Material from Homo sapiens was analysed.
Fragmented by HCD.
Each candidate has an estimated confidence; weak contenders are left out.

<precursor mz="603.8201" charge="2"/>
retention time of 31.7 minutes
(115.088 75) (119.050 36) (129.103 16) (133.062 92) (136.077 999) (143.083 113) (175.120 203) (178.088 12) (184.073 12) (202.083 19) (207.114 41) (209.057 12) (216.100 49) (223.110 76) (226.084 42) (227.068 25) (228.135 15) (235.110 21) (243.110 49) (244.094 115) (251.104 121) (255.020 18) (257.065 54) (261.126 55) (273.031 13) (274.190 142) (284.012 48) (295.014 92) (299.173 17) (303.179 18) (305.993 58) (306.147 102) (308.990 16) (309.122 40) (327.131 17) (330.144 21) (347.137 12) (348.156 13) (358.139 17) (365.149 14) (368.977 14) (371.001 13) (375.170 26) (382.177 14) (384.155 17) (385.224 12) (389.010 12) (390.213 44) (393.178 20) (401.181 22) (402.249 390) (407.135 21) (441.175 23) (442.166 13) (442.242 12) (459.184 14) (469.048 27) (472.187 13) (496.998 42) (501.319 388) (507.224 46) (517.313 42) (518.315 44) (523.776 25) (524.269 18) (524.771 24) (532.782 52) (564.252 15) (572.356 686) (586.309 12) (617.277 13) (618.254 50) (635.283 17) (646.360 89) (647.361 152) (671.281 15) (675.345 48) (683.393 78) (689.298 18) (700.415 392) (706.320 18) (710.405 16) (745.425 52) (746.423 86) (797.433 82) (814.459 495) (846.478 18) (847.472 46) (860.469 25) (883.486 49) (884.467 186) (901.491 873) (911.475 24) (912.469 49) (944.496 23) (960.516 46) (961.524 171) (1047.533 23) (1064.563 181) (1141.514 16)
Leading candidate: AAYSNQAVQVR (prob. 99%)
Modifications: none
Calculated monoisotopic mass: 1205.6153 Da
Mass error: +8.6 ppm
Share of listed intensity explained: 74%
Bonds covered: 9 of 10
Order not shown by the fragments: none
Marked peaks: 115.088 = a2, 136.077 = imm(Y), 143.083 = b2, 175.120 = y1, 184.073 = internal SN-H2O, 202.083 = internal SN, 207.114 = internal AY-CO, 223.110 = internal YS-CO, 228.135 = internal VQ, 235.110 = internal AY, 243.110 = internal NQ, 251.104 = internal YS, 274.190 = y2, 299.173 = internal QAV, 306.147 = b3, 330.144 = internal SNQ, 347.137 = internal YSN-H2O, 365.149 = internal YSN, 375.170 = b4-H2O, 385.224 = y3-NH3, 393.178 = b4, 401.181 = internal SNQA, 402.249 = y3, 442.242 = y8-H2O++, 501.319 = y4, 507.224 = b5, 523.776 = y9-H2O++, 524.269 = y9-NH3++, 532.782 = y9++, 572.356 = y5, 617.277 = b6-H2O, 618.254 = b6-NH3, 635.283 = b6, 683.393 = y6-NH3, 689.298 = b7-NH3, 700.415 = y6, 706.320 = b7, 797.433 = y7-NH3, 814.459 = y7, 883.486 = y8-H2O, 884.467 = y8-NH3, 901.491 = y8, 1047.533 = y9-NH3, 1064.563 = y9